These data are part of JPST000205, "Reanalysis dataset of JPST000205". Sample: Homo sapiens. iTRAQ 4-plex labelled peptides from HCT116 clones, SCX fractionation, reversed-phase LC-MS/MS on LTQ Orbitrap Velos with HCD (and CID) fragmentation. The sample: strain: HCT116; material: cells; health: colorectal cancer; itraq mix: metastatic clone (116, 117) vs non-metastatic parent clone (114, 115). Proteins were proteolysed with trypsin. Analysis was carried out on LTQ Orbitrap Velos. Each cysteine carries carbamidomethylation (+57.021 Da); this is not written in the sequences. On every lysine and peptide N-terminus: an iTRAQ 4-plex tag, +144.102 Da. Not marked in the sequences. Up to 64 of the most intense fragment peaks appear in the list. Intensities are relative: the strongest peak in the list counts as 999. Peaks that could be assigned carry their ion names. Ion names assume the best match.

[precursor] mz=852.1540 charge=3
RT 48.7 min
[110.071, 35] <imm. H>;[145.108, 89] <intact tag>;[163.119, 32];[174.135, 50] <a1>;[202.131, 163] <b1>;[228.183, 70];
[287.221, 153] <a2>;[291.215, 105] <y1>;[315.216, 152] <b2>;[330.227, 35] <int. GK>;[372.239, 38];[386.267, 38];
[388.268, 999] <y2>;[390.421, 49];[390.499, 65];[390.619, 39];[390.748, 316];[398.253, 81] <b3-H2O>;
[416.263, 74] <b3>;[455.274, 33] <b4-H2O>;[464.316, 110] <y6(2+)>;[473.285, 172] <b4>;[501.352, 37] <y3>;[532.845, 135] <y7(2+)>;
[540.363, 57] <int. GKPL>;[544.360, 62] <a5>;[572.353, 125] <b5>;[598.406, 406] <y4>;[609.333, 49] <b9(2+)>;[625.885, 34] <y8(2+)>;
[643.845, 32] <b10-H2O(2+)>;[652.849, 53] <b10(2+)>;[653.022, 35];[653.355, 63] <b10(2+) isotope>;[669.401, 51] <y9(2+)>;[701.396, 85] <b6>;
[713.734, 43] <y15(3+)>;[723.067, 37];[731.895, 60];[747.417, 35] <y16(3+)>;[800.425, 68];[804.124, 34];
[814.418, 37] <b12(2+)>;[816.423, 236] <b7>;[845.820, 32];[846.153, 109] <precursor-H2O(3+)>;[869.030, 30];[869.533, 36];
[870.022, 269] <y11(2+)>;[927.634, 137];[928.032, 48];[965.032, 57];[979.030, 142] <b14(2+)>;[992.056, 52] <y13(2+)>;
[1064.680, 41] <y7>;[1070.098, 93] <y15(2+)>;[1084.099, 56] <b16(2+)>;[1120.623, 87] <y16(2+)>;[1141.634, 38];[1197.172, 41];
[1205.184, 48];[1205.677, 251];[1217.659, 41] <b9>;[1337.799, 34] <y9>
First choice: GITGVEDKESWHGKPLPK [99%]
Mods: only the fixed ones
Error: -0.0 ppm
Backbone bonds with an ion: 15 of 17
Source protein: Transketolase (TKT, P29401)
Position in protein: 247-264
Observed mass: 2553.440 Da